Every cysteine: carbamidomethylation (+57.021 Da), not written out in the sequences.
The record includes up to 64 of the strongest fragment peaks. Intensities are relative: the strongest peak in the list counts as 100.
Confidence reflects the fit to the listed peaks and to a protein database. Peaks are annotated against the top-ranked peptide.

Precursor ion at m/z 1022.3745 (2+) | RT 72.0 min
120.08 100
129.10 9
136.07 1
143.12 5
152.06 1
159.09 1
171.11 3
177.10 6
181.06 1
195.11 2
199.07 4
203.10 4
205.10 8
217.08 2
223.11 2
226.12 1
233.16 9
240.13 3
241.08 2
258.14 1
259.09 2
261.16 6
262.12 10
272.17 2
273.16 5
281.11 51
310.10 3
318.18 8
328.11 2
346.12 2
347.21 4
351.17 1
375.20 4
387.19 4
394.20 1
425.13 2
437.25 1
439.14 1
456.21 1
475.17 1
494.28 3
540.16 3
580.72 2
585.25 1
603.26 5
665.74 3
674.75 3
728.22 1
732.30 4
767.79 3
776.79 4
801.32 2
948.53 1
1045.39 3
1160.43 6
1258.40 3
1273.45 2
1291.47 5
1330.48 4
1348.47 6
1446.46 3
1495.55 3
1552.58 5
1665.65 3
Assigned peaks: {"y2 +FD": 281.11, "y3 +L": 394.20, "b2 +KE": 258.14, "b3 +E": 387.19, "b5 +SE": 603.26, "b6 +E": 732.30, "b10": 1258.40, "b12 +MG": 1446.46, "b2-H2O": 240.13, "b4-H2O": 456.21, "b5-H2O": 585.25, "b7-H3PO4": 801.32, "b9-H3PO4": 1045.39, "b10-H3PO4": 1160.43, "b10-H3PO4++": 580.72, "b11-H3PO4": 1291.47, "b12-H3PO4": 1348.47, "b12-H3PO4++": 674.75, "b13-H3PO4": 1495.55, "b14-H3PO4": 1552.58, "b14-H3PO4++": 776.79, "b15-H3PO4": 1665.65, "internal-GL-CO": 143.12, "internal-GL": 171.11, "internal-GF-CO": 177.10, "internal-ES-H2O": 199.07, "internal-GF": 205.10, "internal-ES": 217.08, "internal-LF-CO": 233.16, "internal-EE-H2O": 241.08, "internal-EE": 259.09, "internal-LF": 261.16, "internal-GFG": 262.12, "internal-FGL": 318.18, "internal-EES-H2O": 328.11, "internal-EES": 346.12, "internal-GFGL": 375.20, "immonium F": 120.08}
Proposed peptide: KEESEES[Phospho]EDDMGFGLFD 0.99
Modified residues: phosphorylation on S7
Calculated monoisotopic mass: 2042.7340 Da
Source protein: Large ribosomal subunit protein P1 (Rplp1, P47955)
Position in protein: 98-114
Precursor neutral mass: 2042.734 Da

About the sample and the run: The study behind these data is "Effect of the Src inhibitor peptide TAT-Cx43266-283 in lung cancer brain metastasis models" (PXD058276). The sample was prepared from Mus musculus. Sample conditions: extract: phosphopeptides (titanium dioxide enrichment). Cleavage enzyme: trypsin. The spectra were recorded on Q Exactive.